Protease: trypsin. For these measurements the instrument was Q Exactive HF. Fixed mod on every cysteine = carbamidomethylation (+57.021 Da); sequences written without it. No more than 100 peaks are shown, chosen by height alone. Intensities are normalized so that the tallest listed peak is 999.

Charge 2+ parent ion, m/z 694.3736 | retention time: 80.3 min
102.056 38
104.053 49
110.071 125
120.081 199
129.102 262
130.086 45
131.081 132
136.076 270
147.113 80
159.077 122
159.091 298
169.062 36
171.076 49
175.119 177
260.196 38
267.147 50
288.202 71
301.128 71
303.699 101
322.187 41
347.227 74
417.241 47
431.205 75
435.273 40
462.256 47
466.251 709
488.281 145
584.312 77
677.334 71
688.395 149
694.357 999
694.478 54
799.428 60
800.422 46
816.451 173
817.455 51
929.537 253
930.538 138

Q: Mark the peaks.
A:
y1 147.11
y2 260.20
y3 347.23
y6 688.40
y7 816.45
y8 929.54
b2 159.08
y1-H2O 129.10
y1-NH3 130.09
y7-NH3 799.43
a2 131.08
internal GGW 301.13
imm. W 159.09
y7 isotope 817.46
y8 isotope 930.54

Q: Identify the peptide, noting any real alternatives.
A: ASGGWLQNLNSLK (confidence 90%)

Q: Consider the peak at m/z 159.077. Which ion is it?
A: That peak, m/z 159.077, is b2: the first 2 residues (AS), charge 1+.

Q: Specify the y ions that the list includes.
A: y1, y2, y3, y6, y7 and y8.